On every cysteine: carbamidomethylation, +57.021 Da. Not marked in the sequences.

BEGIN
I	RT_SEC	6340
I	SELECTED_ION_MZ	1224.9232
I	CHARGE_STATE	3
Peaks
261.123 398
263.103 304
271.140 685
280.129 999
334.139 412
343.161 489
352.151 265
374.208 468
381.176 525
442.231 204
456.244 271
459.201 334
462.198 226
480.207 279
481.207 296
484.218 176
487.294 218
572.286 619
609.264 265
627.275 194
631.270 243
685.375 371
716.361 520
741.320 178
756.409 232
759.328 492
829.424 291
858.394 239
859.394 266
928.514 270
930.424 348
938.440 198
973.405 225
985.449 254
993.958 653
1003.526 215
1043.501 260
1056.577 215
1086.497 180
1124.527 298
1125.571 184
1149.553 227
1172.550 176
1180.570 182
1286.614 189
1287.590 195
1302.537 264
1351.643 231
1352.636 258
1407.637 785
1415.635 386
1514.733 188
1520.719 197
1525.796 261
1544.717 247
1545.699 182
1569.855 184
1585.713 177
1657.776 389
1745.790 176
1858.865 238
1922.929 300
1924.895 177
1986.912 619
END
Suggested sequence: AAQMGILAM(+15.99)M(+15.99)VHEELSNQPYIINDLVGASYTFN
Confidence: high, 99%
Chemical formula: C161H250N40O52S3
Calculated mass: 3671.7310 Da
Bond coverage: 20 of 32
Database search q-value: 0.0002
Protein match: Light harvesting complex protein (LHCP42, D7G1R7)
Position in protein: 181-213
Taxon: Ectocarpus siliculosus
Order not shown by the fragments: A1-Q3, M4-G5, M9-V11, S16-N17, P19-I21, I22-N23, G27-A28, S29-Y30, F32-N33
Matched peaks: y2 +FN 280.129, y3 +T 381.176, y5 +SY 631.270, y7 +GA 759.328, y8 +V 858.394, y10 +DL 1086.497, b3 +AAQ 271.140, b5 +MG 459.201, b6 +I 572.286, b7 +L 685.375, b8 +A 756.409, b11 +M(+15.99)M(+15.99)V 1149.553, b12 +H 1286.614, b13 +E 1415.635, b14 +E 1544.717, b15 +L 1657.776, b17 +SN 1858.865, b18 +Q 1986.912, b18^2 993.958, b21^2 +PYI 1180.570, b24^2 +IND 1351.643, y2-NH3 263.103, y7-H2O 741.320, b18-NH3^2 985.449, int PY 261.123, int SYT-H2O 334.139, int IND 343.161, int SYT 352.151, int PYI 374.208, int NDLV 442.231, int IIND 456.244, int PYII 487.294, int PYIIND 716.361

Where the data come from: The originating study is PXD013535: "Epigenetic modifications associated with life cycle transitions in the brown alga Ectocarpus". Organism(s): Ectocarpus siliculosus. The sample: strain: Ec32; material: histones from isolated nuclei; extract: acid-extracted histones, SDS-PAGE gel band, protease digest. The sample was digested using trypsin. Acquisition details: instrument Q Exactive HF-X, fragmentation HCD.